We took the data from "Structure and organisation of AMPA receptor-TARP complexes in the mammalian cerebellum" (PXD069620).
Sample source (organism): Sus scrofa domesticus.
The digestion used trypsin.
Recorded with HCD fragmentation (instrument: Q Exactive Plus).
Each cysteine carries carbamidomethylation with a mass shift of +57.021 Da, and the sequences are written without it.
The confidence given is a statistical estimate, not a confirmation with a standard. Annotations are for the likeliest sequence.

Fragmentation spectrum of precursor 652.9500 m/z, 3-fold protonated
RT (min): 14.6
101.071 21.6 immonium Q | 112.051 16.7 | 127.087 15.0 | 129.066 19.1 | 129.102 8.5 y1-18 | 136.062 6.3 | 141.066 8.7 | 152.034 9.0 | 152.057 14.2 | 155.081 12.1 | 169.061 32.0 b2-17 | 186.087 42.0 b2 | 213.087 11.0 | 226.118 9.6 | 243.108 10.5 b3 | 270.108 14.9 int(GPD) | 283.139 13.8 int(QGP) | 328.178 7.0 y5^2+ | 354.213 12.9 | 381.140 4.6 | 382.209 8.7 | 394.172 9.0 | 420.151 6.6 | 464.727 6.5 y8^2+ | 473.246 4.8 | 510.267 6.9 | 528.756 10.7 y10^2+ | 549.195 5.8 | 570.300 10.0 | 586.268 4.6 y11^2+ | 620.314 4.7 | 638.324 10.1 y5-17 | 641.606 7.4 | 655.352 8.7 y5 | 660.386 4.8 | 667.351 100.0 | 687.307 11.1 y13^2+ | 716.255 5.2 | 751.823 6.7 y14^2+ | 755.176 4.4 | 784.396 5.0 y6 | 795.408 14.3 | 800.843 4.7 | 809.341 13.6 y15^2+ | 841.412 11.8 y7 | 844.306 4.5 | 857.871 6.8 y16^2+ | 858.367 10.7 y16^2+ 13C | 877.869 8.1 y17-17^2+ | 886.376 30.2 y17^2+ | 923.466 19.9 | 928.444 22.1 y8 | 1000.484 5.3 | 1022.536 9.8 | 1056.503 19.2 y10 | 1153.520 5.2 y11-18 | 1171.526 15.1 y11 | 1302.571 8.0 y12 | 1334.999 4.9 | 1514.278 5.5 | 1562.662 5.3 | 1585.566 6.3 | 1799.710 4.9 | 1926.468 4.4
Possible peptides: {"GQGPDEAMDGASGENEHKK": "99%"}
PTMs: none | Precursor mass error: +0.1 ppm | Intensity explained: 47% | Backbone bonds with an ion: 12 of 18 | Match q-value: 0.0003 | Observed mass: 1955.828 Da | Order not fixed by the main ion series: G1-Q2, G10-A11, N15-K19